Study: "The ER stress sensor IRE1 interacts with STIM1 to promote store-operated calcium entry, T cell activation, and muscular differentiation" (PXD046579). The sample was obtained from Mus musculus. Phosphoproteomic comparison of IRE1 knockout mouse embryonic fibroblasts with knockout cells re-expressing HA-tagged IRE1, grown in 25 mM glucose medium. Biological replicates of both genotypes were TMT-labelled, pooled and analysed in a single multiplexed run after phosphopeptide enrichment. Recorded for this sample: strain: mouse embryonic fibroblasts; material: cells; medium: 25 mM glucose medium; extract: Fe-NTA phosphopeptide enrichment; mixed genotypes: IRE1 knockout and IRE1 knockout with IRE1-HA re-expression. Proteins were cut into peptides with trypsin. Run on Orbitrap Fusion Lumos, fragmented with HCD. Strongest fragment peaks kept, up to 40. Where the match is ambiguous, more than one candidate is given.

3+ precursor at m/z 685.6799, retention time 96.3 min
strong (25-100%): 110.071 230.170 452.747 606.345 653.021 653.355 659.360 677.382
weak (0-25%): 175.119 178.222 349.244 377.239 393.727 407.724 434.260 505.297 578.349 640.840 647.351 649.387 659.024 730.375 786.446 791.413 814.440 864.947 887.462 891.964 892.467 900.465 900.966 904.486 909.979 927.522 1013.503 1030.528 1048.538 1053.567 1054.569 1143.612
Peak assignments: 175.119 y1, 904.486 y5, 452.747 y5++, 377.239 b1, 434.260 b2, 505.297 b3, 606.345 b4, 677.382 b5, 814.440 b6, 407.724 b6++, 927.522 b7, 887.462 y5-NH3, 1030.528 y7-H3PO4, 1143.612 y8-H3PO4, 640.840 y9-H3PO4++, 1053.567 b9-H3PO4, 891.964 b13-H3PO4++, 349.244 a1, 578.349 a4, 649.387 a5, 786.446 a6, 653.021 precursor-H3PO4+++, 730.375 PC(cam)K(tmt)D internal, 110.071 Imm-H, 230.170 intact tag, 892.467 b13-H3PO4++ M+1, 1054.569 b9-H3PO4 M+1
Plausible peptides: {"(tmt)-FGATAHLGS(ph)PC(cam)K(tmt)DR": "99%"}
Molecular formula: C80[13C]8H142N23[15N]2O27PS
Precursor mass error: +0.2 ppm
Explained intensity: 61%
Species: Mus musculus
Measured neutral mass: 2054.018 Da
Residues whose order the peaks leave open: G8-S9, P10-D13